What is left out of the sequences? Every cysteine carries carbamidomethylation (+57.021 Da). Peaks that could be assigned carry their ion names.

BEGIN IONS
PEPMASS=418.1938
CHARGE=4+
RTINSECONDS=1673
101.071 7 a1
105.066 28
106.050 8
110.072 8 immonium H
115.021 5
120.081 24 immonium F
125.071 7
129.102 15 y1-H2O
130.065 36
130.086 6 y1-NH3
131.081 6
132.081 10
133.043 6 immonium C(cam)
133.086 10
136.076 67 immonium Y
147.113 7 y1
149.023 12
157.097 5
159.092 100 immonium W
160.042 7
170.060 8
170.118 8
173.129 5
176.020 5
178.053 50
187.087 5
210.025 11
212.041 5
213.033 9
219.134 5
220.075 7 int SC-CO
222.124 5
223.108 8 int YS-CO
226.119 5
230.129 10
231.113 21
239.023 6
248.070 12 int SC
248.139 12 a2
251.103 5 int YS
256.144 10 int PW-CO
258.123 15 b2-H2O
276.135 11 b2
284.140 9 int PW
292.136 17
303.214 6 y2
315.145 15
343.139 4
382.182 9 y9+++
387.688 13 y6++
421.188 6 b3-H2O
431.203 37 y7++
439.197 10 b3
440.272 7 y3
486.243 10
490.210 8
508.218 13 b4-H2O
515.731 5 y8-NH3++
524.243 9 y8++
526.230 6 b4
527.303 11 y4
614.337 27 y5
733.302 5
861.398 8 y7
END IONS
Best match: QFYSPWSCSSHRK - 99%
Modified residues: only the fixed ones; Elemental formula: C74H104N22O21S; Calculated mass: 1668.7467 Da; Precursor mass error: -0.4 ppm; Intensity explained: 59%; Bonds covered: 11 of 12; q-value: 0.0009; Observed mass: 1668.746 Da; Residues whose order the peaks leave open: Q1-F2

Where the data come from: The origin of the sample is Macrostomum lignano. The proteins were cleaved with trypsin. How were the spectra acquired? On Q Exactive, using HCD.